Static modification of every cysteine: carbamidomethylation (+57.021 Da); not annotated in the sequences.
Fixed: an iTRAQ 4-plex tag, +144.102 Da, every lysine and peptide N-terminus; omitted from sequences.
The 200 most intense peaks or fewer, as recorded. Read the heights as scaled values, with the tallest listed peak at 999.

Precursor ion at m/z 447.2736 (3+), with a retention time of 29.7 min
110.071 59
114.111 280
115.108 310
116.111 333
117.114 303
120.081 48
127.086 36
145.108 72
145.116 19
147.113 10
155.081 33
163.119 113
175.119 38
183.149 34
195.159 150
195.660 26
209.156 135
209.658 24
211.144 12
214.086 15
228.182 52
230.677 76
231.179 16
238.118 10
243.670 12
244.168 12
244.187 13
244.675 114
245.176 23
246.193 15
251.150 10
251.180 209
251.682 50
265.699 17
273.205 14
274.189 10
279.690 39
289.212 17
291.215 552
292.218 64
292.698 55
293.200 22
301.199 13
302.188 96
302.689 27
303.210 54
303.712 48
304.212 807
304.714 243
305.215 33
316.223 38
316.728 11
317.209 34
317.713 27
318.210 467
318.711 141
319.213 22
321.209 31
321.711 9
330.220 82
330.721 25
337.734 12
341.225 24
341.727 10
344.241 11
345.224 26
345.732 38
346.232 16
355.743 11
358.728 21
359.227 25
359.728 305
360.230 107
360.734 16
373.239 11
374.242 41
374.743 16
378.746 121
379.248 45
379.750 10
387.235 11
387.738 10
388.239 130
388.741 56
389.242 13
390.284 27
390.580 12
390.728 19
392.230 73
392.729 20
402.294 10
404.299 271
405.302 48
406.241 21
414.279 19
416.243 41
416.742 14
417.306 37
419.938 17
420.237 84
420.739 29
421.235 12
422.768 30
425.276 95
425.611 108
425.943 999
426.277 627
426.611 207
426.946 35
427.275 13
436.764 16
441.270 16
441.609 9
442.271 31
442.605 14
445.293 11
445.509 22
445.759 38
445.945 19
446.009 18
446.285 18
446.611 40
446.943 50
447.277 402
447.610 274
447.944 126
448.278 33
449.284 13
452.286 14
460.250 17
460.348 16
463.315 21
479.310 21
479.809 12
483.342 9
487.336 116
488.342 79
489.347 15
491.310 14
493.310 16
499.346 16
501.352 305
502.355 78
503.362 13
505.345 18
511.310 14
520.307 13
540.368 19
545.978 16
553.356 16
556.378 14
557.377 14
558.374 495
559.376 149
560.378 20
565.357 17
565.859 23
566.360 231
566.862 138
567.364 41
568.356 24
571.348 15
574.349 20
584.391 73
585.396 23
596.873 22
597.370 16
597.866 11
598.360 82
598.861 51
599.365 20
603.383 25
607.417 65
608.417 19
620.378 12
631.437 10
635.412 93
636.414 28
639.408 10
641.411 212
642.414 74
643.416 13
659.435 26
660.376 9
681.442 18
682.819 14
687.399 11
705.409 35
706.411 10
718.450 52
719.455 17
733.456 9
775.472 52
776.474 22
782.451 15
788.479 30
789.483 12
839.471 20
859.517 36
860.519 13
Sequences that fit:
#1 KAFM[+15.9949]GPLK (confidence 99%)
Mods: oxidation on M4
Calculated mass: 1338.8059 Da
Taxon: Homo sapiens
Peak labels:
291.215  y1 +K
404.299  y2 +L
501.352  y3 +P
251.180  y3(2+)
558.374  y4 +G
279.690  y4(2+)
705.409  y5 +M[+15.9949]
417.306  b1 +K
209.156  b1(2+)
244.675  b2(2+) +A
635.412  b3 +F
318.210  b3(2+)
782.451  b4 +M[+15.9949]
839.471  b5 +G
420.237  b5(2+)
273.205  y1-H2O
274.189  y1-NH3
483.342  y3-H2O
540.368  y4-H2O
641.411  y5-CH4SO
788.479  y6-CH4SO
859.517  y7-CH4SO
718.450  b4-CH4SO
775.472  b5-CH4SO
460.250  b6-NH3(2+)
460.348  a2
607.417  a3
425.943  precursor-CH4SO(3+)
441.270  precursor-H2O(3+)
447.277  precursor(3+)
120.081  imm F
145.108  intact tag
114.111  reporter ion
115.108  reporter ion
116.111  reporter ion
117.114  reporter ion
209.658  b1(2+) isotope
245.176  b2(2+) isotope
251.682  y3(2+) isotope
292.218  y1 isotope
318.711  b3(2+) isotope
319.213  b3(2+) 2nd isotope
405.302  y2 isotope
420.739  b5(2+) isotope
421.235  b5(2+) 2nd isotope
426.277  precursor-CH4SO(3+) isotope
426.611  precursor-CH4SO(3+) 2nd isotope
426.946  precursor-CH4SO(3+) 3rd isotope
441.609  precursor-H2O(3+) isotope
447.610  precursor(3+) isotope
447.944  precursor(3+) 2nd isotope
448.278  precursor(3+) 3rd isotope
502.355  y3 isotope
503.362  y3 2nd isotope
559.376  y4 isotope
560.378  y4 2nd isotope
608.417  a3 isotope
636.414  b3 isotope
642.414  y5-CH4SO isotope
643.416  y5-CH4SO 2nd isotope
706.411  y5 isotope
719.455  b4-CH4SO isotope
776.474  b5-CH4SO isotope
789.483  y6-CH4SO isotope
860.519  y7-CH4SO isotope

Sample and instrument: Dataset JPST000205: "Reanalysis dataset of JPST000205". Species sampled: Homo sapiens. The sample: strain: HCT116; material: cells; health: colorectal cancer; itraq mix: metastatic clone (116, 117) vs non-metastatic parent clone (114, 115). The protein sample was treated with trypsin for digestion. The measurements were made on LTQ Orbitrap Velos.